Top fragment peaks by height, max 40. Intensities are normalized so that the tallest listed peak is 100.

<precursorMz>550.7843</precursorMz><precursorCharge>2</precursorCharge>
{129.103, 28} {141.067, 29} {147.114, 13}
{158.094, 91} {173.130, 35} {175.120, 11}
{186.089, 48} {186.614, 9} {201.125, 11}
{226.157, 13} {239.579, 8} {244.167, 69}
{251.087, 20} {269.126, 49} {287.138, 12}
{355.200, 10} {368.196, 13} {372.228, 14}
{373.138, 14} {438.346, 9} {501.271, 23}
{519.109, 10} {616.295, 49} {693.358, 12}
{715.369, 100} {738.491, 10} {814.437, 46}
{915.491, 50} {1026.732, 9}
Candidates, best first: {"NATVVDEQPK": "99%"}
PTMs: none | Molecular formula: C46H77N13O18 | Theoretical neutral mass: 1099.5510 Da | Precursor mass error: +2.8 ppm | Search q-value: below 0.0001 | Measured neutral mass: 1099.554 Da
Peak annotations:
{129.103, 28} [y1-H2O+] {141.067, 29} [?] {147.114, 13} [y1+]
{158.094, 91} [a2+] {173.130, 35} [int(TV-CO)] {175.120, 11} [?]
{186.089, 48} [b2+] {186.614, 9} [?] {201.125, 11} [int(TV)]
{226.157, 13} [y2-H2O+] {239.579, 8} [?] {244.167, 69} [y2+]
{251.087, 20} [?] {269.126, 49} [b3-H2O+] {287.138, 12} [b3+]
{355.200, 10} [y3-NH3+] {368.196, 13} [b4-H2O+] {372.228, 14} [y3+]
{373.138, 14} [int(DEQ)] {438.346, 9} [?] {501.271, 23} [y4+]
{519.109, 10} [?] {616.295, 49} [y5+] {693.358, 12} [?]
{715.369, 100} [y6+] {738.491, 10} [?] {814.437, 46} [y7+]
{915.491, 50} [y8+] {1026.732, 9} [?]

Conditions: The sample was sourced from Trichoplusia ni. Sample conditions: strain: High Five cells; material: purified recombinant human UBR4/KCMF1/CALM1 complex with copurified insect proteins; extract: HisTrap affinity and size-exclusion purification. Digestion enzyme: trypsin. The mass spectrometer used was Orbitrap Exploris 480, with HCD as the fragmentation method.